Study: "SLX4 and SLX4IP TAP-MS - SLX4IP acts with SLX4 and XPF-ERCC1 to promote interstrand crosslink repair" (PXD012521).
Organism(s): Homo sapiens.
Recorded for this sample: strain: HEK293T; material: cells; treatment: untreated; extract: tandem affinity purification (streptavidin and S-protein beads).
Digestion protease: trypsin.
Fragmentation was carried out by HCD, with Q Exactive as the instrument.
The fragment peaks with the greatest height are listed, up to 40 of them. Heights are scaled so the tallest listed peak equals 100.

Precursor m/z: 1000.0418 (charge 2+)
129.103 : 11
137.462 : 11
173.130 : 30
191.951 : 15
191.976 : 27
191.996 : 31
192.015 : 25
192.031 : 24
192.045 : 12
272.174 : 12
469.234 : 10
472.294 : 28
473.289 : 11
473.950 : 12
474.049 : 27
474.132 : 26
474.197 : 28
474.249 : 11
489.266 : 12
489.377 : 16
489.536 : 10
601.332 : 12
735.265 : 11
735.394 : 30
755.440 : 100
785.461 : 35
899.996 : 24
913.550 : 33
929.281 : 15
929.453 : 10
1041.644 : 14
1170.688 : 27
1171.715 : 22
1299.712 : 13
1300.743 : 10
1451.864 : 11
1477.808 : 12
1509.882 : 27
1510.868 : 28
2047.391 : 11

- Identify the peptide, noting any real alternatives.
  1. SISSDPLEEKKALEISPR 0.90

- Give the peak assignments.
  173.130 a(2); 272.174 y(2); 469.234 internal PLEE; 472.294 y(4); 601.332 y(5); 755.440 y(13)++; 785.461 y(7); 899.996 y(16)++; 913.550 y(8); 1041.644 y(9); 1170.688 y(10); 1299.712 y(11); 1509.882 y(13)